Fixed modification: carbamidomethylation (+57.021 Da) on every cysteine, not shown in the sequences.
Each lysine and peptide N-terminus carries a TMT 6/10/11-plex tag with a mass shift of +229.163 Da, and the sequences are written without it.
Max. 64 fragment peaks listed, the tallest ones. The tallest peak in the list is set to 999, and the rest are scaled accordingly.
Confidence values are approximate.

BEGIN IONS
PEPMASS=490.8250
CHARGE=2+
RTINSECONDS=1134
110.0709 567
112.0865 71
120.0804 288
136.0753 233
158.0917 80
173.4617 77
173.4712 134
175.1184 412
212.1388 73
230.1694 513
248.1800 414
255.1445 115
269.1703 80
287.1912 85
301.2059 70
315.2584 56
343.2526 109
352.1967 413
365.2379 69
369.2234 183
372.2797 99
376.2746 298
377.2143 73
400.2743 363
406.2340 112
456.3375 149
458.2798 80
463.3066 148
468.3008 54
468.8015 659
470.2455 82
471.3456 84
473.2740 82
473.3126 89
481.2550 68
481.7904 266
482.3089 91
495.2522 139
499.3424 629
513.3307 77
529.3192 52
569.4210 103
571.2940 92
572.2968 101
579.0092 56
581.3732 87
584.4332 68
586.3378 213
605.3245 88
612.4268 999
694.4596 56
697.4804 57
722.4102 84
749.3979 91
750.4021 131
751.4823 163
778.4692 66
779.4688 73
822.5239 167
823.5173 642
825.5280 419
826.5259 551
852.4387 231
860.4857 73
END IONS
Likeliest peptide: GLVLPPR, 90%
Formula: C43[13C]4H82N11[15N]O10
Mass error: -2.7 ppm
Intensity explained: 35%
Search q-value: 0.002
Protein: proline--tRNA ligase (CTHT_0036140, G0S7A3)
Organism: Chaetomium thermophilum
Neutral mass: 979.635 Da
Stretches of unproven order: none
Annotation: 112.0865 = Imm-R-NH3 | 158.0917 = y1-NH3+ | 175.1184 = y1+ | 230.1694 = tag ion | 255.1445 = y2-NH3+ | 287.1912 = b1+ | 352.1967 = y3-NH3+ | 369.2234 = y3+ | 372.2797 = a2+ | 400.2743 = b2+ | 471.3456 = a3+ | 482.3089 = y4+ | 499.3424 = b3+ | 581.3732 = y5+ | 584.4332 = a4+ | 612.4268 = b4+ | 694.4596 = y6+

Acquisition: Biological source: Thermochaetoides thermophila. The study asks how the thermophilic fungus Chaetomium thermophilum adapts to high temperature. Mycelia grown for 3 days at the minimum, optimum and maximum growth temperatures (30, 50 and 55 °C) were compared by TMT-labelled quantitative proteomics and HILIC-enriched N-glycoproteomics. Conditions of this sample: strain: CGMCC 3.17990; material: mycelium; medium: CCM medium; time: 3 days growth; temperature: 30, 50 and 55 °C mixed in one TMT set; fraction: 14. The protein sample was treated with trypsin for digestion. The spectra come from Q Exactive Plus, and fragmentation was by HCD.